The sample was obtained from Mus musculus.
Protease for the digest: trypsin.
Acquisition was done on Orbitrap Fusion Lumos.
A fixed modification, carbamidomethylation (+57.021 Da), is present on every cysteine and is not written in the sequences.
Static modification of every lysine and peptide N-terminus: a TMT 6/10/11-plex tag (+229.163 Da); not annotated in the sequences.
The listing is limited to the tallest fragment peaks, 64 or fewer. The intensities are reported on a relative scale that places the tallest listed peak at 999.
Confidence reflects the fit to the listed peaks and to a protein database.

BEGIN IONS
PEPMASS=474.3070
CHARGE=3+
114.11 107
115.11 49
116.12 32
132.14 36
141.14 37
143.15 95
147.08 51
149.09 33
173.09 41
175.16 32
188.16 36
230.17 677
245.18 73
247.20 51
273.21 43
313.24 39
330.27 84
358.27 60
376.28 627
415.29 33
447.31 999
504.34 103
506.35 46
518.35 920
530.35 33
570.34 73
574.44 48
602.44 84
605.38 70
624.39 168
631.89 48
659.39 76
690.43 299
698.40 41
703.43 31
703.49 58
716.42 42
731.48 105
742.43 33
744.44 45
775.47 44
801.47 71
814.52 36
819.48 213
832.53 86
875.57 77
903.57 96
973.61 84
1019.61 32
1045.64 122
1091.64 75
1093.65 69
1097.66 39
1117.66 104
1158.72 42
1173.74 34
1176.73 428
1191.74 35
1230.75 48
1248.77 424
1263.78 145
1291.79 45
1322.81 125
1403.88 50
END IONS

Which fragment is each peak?
173.09 [int(TA)] | 230.17 [intact tag] | 358.27 [y_1-H2O] | 376.28 [y_1] | 447.31 [y_2] | 518.35 [y_3] | 530.35 [int(KTA)] | 690.43 [y_5] | 703.49 [a_3] | 731.48 [b_3] | 814.52 [b_4-H2O] | 832.53 [b_4] | 875.57 [a_5] | 903.57 [b_5] | 1045.64 [b_7]

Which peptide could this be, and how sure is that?
GSKTAAAK, highly likely, 95%

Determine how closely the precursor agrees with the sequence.
Taking 474.3079 as the calculated m/z, the error equals -1.8 ppm.

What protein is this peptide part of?
Neuron navigator 3 (Nav3, Q80TN7), residues 510 to 517.

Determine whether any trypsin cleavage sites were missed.
Missed cleavage count: 1; located after K3.